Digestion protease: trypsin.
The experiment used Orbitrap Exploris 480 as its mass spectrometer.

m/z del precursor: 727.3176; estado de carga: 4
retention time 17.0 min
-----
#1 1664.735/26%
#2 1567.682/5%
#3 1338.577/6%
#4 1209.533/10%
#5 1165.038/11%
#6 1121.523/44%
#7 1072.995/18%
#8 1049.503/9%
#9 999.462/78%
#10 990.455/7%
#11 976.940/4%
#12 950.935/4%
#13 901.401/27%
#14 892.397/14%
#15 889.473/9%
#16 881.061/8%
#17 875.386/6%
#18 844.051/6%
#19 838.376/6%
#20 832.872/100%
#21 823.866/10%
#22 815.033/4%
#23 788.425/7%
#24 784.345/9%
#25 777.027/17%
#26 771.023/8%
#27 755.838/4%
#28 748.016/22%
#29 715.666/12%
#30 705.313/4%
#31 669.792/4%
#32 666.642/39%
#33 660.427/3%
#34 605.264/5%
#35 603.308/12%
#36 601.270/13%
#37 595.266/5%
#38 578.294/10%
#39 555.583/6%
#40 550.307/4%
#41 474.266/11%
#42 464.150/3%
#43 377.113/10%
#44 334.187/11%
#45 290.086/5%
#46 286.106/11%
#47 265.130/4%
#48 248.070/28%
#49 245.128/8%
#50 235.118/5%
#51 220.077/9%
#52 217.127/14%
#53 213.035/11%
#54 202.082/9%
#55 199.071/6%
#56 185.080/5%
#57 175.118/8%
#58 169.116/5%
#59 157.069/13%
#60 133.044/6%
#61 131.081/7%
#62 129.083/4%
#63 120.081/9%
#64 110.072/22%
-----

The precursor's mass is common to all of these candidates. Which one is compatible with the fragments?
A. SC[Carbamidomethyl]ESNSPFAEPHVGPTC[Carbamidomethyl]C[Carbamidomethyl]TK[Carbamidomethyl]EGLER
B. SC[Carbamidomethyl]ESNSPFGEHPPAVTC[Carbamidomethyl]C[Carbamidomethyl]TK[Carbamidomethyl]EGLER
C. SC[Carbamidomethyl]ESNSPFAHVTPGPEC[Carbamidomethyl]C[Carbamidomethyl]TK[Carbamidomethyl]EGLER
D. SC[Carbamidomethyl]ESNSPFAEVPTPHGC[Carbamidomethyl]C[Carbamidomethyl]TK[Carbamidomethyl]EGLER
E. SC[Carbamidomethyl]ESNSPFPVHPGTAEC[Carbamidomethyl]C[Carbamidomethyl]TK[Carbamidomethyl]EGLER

Select E (SC[Carbamidomethyl]ESNSPFPVHPGTAEC[Carbamidomethyl]C[Carbamidomethyl]TK[Carbamidomethyl]EGLER).

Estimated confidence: 90%
Peak identities: 110.072 immonium H, 120.081 immonium F, 133.044 immonium C(cam), 175.118 y1, 202.082 internal SN, 220.077 a2, 235.118 internal HP, 245.128 internal PF, 248.070 b2, 334.187 internal PVH, 377.113 b3, 474.266 y4, 555.583 y14^3, 601.270 y15^3, 603.308 y5, 666.642 y17^3, 669.792 y10^2, 705.313 y11^2, 715.666 y18^3, 748.016 y19^3, 755.838 y12^2, 777.027 y20^3, 784.345 y13^2, 788.425 y6, 823.866 y14-H2O^2, 832.872 y14^2, 844.051 y22^3, 889.473 y7, 892.397 y15-H2O^2, 901.401 y15^2, 950.935 y16^2, 990.455 y17-H2O^2, 999.462 y17^2, 1049.503 y8, 1072.995 y18^2, 1121.523 y19^2, 1165.038 y20^2, 1209.533 y9, 1338.577 y10, 1567.682 y13, 1664.735 y14